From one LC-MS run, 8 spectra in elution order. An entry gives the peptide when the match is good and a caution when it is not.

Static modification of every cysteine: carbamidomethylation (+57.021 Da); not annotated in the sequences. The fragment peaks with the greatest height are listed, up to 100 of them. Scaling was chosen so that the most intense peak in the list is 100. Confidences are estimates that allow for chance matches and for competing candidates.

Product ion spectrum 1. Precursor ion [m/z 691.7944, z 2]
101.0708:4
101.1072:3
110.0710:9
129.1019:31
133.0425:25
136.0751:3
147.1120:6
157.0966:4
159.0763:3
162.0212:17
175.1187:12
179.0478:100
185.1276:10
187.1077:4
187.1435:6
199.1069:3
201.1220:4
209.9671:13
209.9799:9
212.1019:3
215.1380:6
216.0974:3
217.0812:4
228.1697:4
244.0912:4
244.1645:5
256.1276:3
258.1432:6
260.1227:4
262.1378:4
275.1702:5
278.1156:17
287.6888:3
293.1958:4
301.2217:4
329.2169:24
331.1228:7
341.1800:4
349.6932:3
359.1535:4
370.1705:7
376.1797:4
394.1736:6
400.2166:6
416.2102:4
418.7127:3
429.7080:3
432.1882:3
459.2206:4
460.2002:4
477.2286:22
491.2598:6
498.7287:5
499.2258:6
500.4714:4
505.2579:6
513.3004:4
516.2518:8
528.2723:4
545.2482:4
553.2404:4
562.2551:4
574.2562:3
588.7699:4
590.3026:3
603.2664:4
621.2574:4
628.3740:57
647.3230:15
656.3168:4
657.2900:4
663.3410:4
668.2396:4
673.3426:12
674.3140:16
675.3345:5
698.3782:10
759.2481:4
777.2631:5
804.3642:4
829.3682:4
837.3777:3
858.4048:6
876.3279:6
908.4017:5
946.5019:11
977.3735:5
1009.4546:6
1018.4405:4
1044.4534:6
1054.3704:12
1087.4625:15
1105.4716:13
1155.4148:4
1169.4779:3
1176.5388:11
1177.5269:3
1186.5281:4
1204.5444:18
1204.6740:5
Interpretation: KVTPSGQCCSVC (prob. 99%)
Molecular formula: C53H91N17O20S3
Theoretical neutral mass: 1381.5788 Da
Precursor error: -3.3 ppm
Source protein: Uncharacterized protein LOC116296511 (LOC116296511, A0A6P8HYL2)
Specificity: one end was not made by the enzyme
Residues whose order the peaks leave open: K1-V2, P4-S5, G6-Q7
Ion assignments:
m/z 101.0708: Imm-Q
m/z 101.1072: a1
m/z 133.0425: Imm-C(cam)
m/z 179.0478: y1
m/z 228.1697: b2
m/z 278.1156: y2
m/z 301.2217: a3
m/z 329.2169: b3
m/z 341.1800: b7-17^2
m/z 349.6932: b7^2
m/z 370.1705: int. PSGQ
m/z 429.7080: b8^2
m/z 513.3004: b5
m/z 553.2404: b10^2
m/z 698.3782: b7
m/z 858.4048: b8
m/z 1018.4405: b9
m/z 1054.3704: y9
m/z 1087.4625: b10-18
m/z 1105.4716: b10
m/z 1155.4148: y10
m/z 1176.5388: a11
m/z 1186.5281: b11-18
m/z 1204.5444: b11

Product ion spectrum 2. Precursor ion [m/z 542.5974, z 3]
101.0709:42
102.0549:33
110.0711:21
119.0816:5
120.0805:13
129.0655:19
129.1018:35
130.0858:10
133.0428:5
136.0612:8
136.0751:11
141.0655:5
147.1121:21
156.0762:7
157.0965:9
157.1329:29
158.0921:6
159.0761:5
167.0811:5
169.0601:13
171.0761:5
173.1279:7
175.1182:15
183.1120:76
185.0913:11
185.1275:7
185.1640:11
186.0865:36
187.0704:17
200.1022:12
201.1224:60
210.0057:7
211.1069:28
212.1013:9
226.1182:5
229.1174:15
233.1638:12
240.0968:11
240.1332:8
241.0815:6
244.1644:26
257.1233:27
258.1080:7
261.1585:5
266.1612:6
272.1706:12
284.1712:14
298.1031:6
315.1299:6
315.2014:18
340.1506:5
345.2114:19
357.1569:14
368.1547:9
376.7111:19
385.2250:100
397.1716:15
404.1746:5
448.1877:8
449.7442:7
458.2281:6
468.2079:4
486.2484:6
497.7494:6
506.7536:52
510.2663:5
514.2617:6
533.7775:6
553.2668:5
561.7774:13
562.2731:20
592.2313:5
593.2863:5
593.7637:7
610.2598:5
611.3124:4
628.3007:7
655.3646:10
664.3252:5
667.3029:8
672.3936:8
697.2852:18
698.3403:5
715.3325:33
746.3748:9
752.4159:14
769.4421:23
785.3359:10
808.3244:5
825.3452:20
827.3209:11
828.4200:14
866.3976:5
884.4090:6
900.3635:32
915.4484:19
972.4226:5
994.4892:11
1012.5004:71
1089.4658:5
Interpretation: not identified

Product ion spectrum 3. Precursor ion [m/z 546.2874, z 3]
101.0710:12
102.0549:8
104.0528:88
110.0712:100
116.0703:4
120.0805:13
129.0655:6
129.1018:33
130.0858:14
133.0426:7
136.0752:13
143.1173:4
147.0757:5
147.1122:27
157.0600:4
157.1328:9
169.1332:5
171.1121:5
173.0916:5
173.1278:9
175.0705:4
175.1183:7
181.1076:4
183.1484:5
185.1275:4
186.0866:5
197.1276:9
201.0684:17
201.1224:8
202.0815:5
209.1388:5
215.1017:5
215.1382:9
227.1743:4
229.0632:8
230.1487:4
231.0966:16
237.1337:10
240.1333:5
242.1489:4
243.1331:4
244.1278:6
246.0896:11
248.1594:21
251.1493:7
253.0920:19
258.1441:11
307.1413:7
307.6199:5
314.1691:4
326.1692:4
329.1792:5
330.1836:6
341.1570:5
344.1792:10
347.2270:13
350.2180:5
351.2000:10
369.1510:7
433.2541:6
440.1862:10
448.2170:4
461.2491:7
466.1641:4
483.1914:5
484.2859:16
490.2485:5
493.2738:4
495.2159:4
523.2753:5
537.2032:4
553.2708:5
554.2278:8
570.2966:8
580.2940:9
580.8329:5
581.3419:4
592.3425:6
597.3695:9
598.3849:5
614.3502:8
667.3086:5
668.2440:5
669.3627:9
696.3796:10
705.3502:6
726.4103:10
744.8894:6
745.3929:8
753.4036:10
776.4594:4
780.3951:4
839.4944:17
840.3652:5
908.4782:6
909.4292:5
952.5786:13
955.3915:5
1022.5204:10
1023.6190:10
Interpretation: MNSSGHAILEIHVTK (prob. 99%)
Molecular formula: C70H117N21O22S
Theoretical neutral mass: 1635.8403 Da
Precursor error: +0.1 ppm
Specificity: one end was not made by the enzyme
Residues whose order the peaks leave open: S3-H6
Ion assignments:
m/z 102.0549: Imm-E
m/z 104.0528: Imm-M
m/z 110.0712: Imm-H
m/z 116.0703: y2-17^2
m/z 129.1018: y1-18
m/z 130.0858: y1-17
m/z 147.0757: int. SS-28
m/z 147.1122: y1
m/z 157.0600: int. SS-18
m/z 157.1328: int. AI-28
m/z 173.1278: int. VT-28
m/z 175.0705: int. SS
m/z 185.1275: int. AI
m/z 201.1224: int. VT
m/z 202.0815: int. NS
m/z 209.1388: int. HV-28
m/z 215.1382: int. LE-28
m/z 227.1743: int. IL
m/z 229.0632: b2-17
m/z 230.1487: y2-18
m/z 237.1337: int. HV
m/z 243.1331: int. LE
m/z 246.0896: b2
m/z 248.1594: y2
m/z 251.1493: int. IH
m/z 307.6199: b6^2
m/z 347.2270: y3
m/z 350.2180: int. IHV
m/z 369.1510: int. SSGH
m/z 484.2859: y4
m/z 493.2738: int. LEIH
m/z 597.3695: y5
m/z 668.2440: b7-17
m/z 696.3796: y13^2
m/z 726.4103: y6
m/z 744.8894: y14-17^2
m/z 745.3929: y14-17^2 13C
m/z 753.4036: y14^2
m/z 839.4944: y7
m/z 952.5786: y8
m/z 1023.6190: y9

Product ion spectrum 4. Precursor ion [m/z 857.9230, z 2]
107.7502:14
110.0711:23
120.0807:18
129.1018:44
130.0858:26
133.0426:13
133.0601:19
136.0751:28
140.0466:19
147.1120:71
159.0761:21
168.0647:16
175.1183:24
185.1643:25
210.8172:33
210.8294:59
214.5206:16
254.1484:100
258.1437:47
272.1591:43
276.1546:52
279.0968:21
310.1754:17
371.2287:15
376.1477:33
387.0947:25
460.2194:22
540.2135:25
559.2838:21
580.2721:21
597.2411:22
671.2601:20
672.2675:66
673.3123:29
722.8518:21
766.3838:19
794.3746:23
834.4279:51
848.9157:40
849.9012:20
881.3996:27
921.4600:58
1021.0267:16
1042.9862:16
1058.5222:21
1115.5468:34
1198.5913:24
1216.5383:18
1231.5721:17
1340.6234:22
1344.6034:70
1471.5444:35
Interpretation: GTLVNN(+0.98)GHSPTFNVEK (prob. 90%); or GTLVN(+0.98)NGHSPTFNVEK (prob. 10%)
Molecular formula: C74H115N21O26
Theoretical neutral mass: 1713.8322 Da
Precursor error: -0.4 ppm
Source protein: Carbonic anhydrase (LOC116306277, A0A6P8IXM9)
Residues whose order the peaks leave open: G1-T2, N5-N6, P10-N13
Ion assignments (top candidate):
m/z 110.0711: Imm-H
m/z 120.0807: Imm-F
m/z 129.1018: y1-18
m/z 130.0858: y1-17
m/z 147.1120: y1
m/z 159.0761: b2
m/z 254.1484: b3-18
m/z 258.1437: y2-18
m/z 272.1591: b3
m/z 276.1546: y2
m/z 371.2287: b4
m/z 460.2194: int. PTFN
m/z 559.2838: int. PTFNV
m/z 766.3838: a8
m/z 794.3746: b8
m/z 834.4279: y7
m/z 848.9157: prec-18^2
m/z 881.3996: b9
m/z 921.4600: y8
m/z 1058.5222: y9
m/z 1115.5468: y10
m/z 1340.6234: b13
m/z 1344.6034: y12

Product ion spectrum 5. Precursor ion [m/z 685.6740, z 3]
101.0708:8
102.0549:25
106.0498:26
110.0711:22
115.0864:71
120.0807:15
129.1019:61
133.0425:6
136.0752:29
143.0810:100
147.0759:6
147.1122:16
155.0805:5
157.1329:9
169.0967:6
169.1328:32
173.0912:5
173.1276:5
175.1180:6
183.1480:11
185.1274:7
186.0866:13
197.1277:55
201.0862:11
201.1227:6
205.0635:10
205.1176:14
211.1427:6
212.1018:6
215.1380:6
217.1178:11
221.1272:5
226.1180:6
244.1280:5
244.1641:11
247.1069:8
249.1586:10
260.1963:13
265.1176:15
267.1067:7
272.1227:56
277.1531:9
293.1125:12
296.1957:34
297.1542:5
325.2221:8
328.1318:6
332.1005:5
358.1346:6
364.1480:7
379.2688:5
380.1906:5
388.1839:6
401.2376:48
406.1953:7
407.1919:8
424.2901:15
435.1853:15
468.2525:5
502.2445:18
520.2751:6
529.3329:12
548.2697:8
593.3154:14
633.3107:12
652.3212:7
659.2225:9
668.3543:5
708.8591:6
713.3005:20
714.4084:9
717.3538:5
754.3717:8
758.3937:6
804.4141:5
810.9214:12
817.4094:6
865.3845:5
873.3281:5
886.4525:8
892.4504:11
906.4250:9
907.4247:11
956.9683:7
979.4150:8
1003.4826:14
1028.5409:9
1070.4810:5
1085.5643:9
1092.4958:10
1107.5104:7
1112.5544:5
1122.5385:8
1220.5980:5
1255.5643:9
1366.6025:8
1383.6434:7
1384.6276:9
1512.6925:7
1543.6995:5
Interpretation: AAEYLLEHNQGDNAKPVVS (prob. 99%)
Molecular formula: C89H139N25O31
Theoretical neutral mass: 2054.0069 Da
Precursor error: -3.3 ppm
Source protein: Succinate--CoA ligase [ADP/GDP-forming] subunit alpha, mitochondrial (LOC116307395, A0A6P8J9G9)
Specificity: one end was not made by the enzyme
Residues whose order the peaks leave open: L6-E7, H8-Q10, G11-D12, N13-A14, P16-V17
Ion assignments:
m/z 101.0708: Imm-Q
m/z 102.0549: Imm-E
m/z 106.0498: y1
m/z 110.0711: Imm-H
m/z 115.0864: a2
m/z 136.0752: Imm-Y
m/z 143.0810: b2
m/z 205.1176: y2
m/z 244.1280: a3
m/z 272.1227: b3
m/z 296.1957: int. PVV
m/z 325.2221: int. KPV
m/z 358.1346: int. GDNA
m/z 364.1480: int. AEY
m/z 380.1906: int. LEH
m/z 388.1839: int. EYL-18
m/z 401.2376: y4
m/z 406.1953: int. EYL
m/z 407.1919: a4
m/z 424.2901: int. KPVV
m/z 435.1853: b4
m/z 520.2751: a5
m/z 529.3329: y5
m/z 548.2697: b5
m/z 633.3107: y12^2
m/z 714.4084: y7
m/z 754.3717: y14^2
m/z 810.9214: y15^2
m/z 886.4525: y9
m/z 892.4504: y16^2
m/z 956.9683: y17^2

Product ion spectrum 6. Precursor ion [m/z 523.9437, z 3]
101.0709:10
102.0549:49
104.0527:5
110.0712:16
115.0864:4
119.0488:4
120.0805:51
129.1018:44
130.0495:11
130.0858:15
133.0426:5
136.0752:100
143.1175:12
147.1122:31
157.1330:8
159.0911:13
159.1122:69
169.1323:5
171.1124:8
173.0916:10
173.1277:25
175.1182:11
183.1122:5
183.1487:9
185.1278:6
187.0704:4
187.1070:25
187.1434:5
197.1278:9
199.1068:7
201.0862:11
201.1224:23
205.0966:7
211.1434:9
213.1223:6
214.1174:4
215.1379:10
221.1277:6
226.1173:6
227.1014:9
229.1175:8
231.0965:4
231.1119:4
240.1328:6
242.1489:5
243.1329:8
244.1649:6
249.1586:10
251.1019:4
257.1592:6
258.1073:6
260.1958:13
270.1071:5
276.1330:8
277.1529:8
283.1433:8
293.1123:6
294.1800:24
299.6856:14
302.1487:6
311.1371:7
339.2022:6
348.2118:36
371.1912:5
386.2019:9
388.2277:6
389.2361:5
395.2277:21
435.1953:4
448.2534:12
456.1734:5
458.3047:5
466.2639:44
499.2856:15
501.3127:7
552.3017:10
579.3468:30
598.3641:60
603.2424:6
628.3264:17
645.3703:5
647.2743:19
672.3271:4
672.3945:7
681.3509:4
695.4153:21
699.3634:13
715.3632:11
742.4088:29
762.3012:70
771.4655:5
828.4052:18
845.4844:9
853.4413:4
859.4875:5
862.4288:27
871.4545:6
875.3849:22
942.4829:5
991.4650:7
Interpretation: KQELEAEYLATFK (prob. 99%)
Molecular formula: C72H112N16O23
Theoretical neutral mass: 1568.8086 Da
Precursor error: +0.4 ppm
Source protein: Sorting nexin (LOC116301225, A0A6P8IHR3)
Specificity: one end was not made by the enzyme
Residues whose order the peaks leave open: K1-Q2
Ion assignments:
m/z 101.0709: Imm-Q
m/z 102.0549: Imm-E
m/z 120.0805: b2-18^2
m/z 129.1018: y1-18
m/z 130.0858: y1-17
m/z 136.0752: Imm-Y
m/z 147.1122: y1
m/z 240.1328: b2-17
m/z 257.1592: b2
m/z 277.1529: y2-17
m/z 294.1800: y2
m/z 371.1912: int. QEL
m/z 386.2019: b3
m/z 395.2277: y3
m/z 448.2534: y4-18
m/z 466.2639: y4
m/z 499.2856: b4
m/z 579.3468: y5
m/z 628.3264: b5
m/z 681.3509: b6-18
m/z 699.3634: b6
m/z 742.4088: y6
m/z 828.4052: b7
m/z 853.4413: y7-18
m/z 871.4545: y7
m/z 942.4829: y8
m/z 991.4650: b8

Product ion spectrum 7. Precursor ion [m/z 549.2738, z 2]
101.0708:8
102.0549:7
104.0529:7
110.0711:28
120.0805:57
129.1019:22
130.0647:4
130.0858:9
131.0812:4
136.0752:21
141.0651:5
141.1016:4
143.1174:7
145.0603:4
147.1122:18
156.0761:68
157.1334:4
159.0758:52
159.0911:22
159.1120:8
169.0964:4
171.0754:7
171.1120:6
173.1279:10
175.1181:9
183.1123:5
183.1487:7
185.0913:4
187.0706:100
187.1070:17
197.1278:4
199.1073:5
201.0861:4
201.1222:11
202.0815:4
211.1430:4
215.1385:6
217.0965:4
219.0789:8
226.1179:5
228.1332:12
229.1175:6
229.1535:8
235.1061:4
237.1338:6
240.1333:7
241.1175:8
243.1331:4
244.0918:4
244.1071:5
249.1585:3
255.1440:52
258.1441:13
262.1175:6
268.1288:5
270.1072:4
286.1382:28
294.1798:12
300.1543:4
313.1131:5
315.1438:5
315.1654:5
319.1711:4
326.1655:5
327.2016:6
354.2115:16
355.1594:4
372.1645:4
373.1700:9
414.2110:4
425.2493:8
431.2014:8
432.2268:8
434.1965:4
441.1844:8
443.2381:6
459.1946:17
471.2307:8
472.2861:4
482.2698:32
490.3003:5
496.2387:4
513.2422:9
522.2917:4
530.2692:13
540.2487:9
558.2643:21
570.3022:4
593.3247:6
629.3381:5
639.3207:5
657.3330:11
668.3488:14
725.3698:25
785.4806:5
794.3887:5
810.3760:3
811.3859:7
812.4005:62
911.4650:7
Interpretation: DAVSGWGAVVH (prob. 99%)
Molecular formula: C49H72N14O15
Theoretical neutral mass: 1096.5302 Da
Precursor error: +2.6 ppm
Source protein: Proteasome subunit beta (LOC116295665, A0A6P8HVM2)
Specificity: one end was not made by the enzyme
Residues whose order the peaks leave open: D1-A2
Ion assignments:
m/z 110.0711: Imm-H
m/z 143.1174: int. AV-28
m/z 145.0603: int. SG
m/z 156.0761: y1
m/z 159.0758: a2
m/z 159.0911: Imm-W
m/z 159.1120: int. VS-28
m/z 169.0964: int. VS-18
m/z 171.1120: int. AV
m/z 187.0706: b2
m/z 187.1070: int. VS
m/z 228.1332: int. GAV
m/z 237.1338: y2-18
m/z 244.1071: int. GW
m/z 255.1440: y2
m/z 258.1441: a3
m/z 268.1288: b3-18
m/z 286.1382: b3
m/z 315.1438: int. WGA
m/z 315.1654: int. AVSG
m/z 327.2016: int. GAVV
m/z 354.2115: y3
m/z 355.1594: b4-18
m/z 372.1645: int. GWGA
m/z 373.1700: b4
m/z 414.2110: int. WGAV
m/z 425.2493: y4
m/z 482.2698: y5
m/z 668.3488: y6
m/z 725.3698: y7
m/z 794.3887: y8-18
m/z 812.4005: y8
m/z 911.4650: y9

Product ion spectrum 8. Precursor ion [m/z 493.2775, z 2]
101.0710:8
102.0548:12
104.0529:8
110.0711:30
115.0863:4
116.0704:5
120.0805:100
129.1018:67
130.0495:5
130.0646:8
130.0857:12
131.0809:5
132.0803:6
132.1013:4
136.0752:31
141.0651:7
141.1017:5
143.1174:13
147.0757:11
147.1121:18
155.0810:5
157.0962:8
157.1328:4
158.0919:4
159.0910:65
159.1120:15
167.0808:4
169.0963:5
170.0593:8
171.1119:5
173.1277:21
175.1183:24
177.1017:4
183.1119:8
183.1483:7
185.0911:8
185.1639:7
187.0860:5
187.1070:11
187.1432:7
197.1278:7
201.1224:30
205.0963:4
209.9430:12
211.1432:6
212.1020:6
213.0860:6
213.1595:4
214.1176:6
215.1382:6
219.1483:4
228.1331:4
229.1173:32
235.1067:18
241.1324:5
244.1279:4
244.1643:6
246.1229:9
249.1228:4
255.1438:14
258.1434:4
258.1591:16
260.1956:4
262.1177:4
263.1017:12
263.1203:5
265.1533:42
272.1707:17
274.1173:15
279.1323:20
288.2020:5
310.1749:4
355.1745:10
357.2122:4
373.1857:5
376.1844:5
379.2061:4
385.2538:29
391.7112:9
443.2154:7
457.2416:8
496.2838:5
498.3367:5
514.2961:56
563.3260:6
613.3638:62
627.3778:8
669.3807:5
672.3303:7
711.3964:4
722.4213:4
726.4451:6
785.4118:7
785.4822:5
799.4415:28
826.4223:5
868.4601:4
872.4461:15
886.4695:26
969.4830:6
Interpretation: VSWVEIPR (prob. 99%)
Molecular formula: C46H72N12O12
Theoretical neutral mass: 984.5393 Da
Precursor error: +1.2 ppm
Source protein: Uncharacterized protein LOC116291753 isoform X1 (LOC116291753, A0A6P8HEG5)
Specificity: one end was not made by the enzyme
Residues whose order the peaks leave open: none
Ion assignments:
m/z 102.0548: Imm-E
m/z 158.0919: y1-17
m/z 159.0910: Imm-W
m/z 159.1120: a2
m/z 169.0963: b2-18
m/z 175.1183: y1
m/z 187.1070: b2
m/z 255.1438: y2-17
m/z 272.1707: y2
m/z 355.1745: b3-18
m/z 373.1857: b3
m/z 385.2538: y3
m/z 391.7112: y6-17^2
m/z 496.2838: y4-18
m/z 514.2961: y4
m/z 613.3638: y5
m/z 799.4415: y6
m/z 868.4601: y7-18
m/z 886.4695: y7

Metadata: The sample is from Actinia fragacea. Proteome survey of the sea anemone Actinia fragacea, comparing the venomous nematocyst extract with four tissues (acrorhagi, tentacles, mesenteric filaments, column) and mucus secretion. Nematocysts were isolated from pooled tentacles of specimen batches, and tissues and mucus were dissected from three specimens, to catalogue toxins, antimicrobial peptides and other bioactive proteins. Sample details: extract: SDT buffer protein extract, trypsin digest. Protease used: trypsin. Run on Q Exactive HF.